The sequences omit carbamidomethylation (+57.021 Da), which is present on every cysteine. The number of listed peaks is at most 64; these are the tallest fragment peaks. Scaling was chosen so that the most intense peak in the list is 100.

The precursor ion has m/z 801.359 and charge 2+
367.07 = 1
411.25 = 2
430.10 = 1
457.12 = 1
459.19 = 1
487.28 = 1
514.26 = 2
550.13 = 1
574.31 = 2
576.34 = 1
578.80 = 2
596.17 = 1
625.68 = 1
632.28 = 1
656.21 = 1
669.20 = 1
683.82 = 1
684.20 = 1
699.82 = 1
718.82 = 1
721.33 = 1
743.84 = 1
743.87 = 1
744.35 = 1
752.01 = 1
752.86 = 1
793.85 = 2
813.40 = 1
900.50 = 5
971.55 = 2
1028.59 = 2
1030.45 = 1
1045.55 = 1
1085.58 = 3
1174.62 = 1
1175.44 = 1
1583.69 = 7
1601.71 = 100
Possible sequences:
  DAY(ph)SGGAVNLYHVR	fairly confident, 90%
Formula: C67H101N20O24P; Share of listed intensity explained: 74%; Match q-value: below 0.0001; Source protein: Proteasome subunit beta type-5 (PSMB5, P28074); Location: 226-239; Precursor neutral mass: 1600.703 Da
Ion assignments: y3 (411.25); b3 (430.10); y4 (574.31); b7-H2O (684.20); y12-NH3++ (699.82); y13++ (743.84); y7 (900.50); y8 (971.55); y10 (1085.58); precursor (1601.71)

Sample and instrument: The analysed material came from Homo sapiens. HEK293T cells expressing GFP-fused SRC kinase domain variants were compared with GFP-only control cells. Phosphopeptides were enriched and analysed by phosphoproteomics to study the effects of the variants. The sample: strain: HEK293T; material: cell lysate; extract: TiO2 phosphopeptide enrichment. For digestion, trypsin was used.